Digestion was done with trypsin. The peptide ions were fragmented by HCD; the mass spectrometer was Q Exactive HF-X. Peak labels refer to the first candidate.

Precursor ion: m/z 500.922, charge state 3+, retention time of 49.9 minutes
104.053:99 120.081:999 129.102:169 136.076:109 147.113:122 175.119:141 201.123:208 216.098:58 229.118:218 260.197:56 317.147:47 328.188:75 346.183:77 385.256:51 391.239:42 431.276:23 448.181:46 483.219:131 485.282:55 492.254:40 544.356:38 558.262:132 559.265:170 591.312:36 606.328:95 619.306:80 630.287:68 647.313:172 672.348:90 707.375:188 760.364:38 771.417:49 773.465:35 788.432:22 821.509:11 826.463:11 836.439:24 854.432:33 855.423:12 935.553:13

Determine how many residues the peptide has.
Number of residues: 13.

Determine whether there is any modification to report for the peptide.
Nope.

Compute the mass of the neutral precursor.
The value is 1499.744 Da, the product of (m/z − 1.00728) and 3.

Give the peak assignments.
immonium F: 120.081
y6: 707.375
b6: 647.313
y1-H2O: 129.102
b5-NH3: 483.219
y1: 147.113
immonium M: 104.053
y5: 606.328
b6-NH3: 630.287
SQ internal: 216.098
y2: 260.197
TSQ internal: 317.147
y3: 391.239
y8-H2O++: 492.254
y7-H2O: 836.439

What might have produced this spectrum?
KGEANFFTSQMIK (confidence 99%)